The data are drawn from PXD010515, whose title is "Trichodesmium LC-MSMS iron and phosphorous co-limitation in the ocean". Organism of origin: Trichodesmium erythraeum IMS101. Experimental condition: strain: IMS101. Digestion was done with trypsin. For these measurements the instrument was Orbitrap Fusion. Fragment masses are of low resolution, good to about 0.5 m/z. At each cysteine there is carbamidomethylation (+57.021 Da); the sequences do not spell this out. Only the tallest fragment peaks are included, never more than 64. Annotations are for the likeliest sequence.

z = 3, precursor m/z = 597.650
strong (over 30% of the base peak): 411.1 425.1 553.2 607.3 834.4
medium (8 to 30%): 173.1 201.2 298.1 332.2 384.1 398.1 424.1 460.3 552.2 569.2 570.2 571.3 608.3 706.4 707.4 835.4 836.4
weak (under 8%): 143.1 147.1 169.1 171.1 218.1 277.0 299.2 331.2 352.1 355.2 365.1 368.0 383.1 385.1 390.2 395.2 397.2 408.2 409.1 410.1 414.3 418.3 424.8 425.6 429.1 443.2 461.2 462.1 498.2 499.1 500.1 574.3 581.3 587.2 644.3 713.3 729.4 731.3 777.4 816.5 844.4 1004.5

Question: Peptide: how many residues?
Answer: Residue count: 18.

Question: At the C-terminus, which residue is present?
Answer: It is lysine (K).

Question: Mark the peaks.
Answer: 834.4 y8, 607.3 y5, 706.4 y6, 608.3 y5 iso1, 298.1 b3, 201.2 b2, 460.3 y4, 173.1 a2, 331.2 y3, 777.4 y7, 218.1 y2, 498.2 b5, 147.1 y1, 443.2 y4-NH3, 844.4 b9, 816.5 y8-H2O, 1004.5 y10

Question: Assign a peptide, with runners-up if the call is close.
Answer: ISPAEMASGLGAVFELAK [99%]

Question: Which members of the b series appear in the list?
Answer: b2, b3, b5 and b9.

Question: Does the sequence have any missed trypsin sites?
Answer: There are none.

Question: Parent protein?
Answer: Transaldolase (tal, Q119R0), residues 371 to 388.

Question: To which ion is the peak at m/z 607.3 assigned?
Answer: mz=607.3; ion=y5; description=the last 5 residues (FELAK), charge 1+